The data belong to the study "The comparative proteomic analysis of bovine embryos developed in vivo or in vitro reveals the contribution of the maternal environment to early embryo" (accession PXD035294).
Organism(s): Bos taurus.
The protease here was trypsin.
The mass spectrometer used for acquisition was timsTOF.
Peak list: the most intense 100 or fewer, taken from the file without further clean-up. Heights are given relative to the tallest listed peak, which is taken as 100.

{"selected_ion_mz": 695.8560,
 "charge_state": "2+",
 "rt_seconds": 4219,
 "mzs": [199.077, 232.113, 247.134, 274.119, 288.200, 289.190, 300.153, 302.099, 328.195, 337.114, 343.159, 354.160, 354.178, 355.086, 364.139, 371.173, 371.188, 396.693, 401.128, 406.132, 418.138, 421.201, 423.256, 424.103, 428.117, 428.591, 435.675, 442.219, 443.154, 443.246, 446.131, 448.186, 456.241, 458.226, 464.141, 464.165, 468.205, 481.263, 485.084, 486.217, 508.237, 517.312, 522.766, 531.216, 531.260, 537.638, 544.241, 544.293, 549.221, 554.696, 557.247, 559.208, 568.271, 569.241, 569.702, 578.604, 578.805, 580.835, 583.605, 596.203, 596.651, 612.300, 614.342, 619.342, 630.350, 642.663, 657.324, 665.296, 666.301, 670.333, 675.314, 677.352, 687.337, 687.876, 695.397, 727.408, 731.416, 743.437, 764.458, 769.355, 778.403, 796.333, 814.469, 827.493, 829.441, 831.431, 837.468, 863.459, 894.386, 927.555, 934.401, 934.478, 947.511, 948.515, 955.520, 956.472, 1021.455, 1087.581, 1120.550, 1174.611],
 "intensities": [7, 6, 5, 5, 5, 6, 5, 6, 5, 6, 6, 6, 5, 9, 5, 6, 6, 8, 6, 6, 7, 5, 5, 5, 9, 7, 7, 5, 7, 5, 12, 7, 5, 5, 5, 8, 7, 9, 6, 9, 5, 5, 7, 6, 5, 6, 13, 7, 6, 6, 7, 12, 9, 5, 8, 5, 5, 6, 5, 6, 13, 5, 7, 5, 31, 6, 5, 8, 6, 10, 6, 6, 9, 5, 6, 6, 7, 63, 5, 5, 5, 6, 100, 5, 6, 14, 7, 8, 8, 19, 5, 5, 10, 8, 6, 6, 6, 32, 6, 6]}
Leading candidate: ESSC(+57.02)LALNDLLR (fairly high)
Molecular formula: C57H99N17O21S; Calculated monoisotopic mass: 1389.6922 Da; Mass error: +3.8 ppm; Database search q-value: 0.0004; Protein: Proteasome adapter and scaffold protein ECM29 (ECPAS, A0A3Q1MHX1); Species: Bos taurus; Precursor neutral mass: 1389.697 Da
Peak annotations:
mz,ion
288.200,y2 +LR
630.350,y5 +NDL
743.437,y6 +L
814.469,y7 +A
927.555,y8 +L
1087.581,y9 +C(+57.02)
544.293,y9++
1174.611,y10 +S
464.141,b4
578.805,y10-H2O++
446.131,b4-H2O
559.208,b5-H2O
687.337,precursor-NH3++
343.159,int(LND)
456.241,int(LNDL)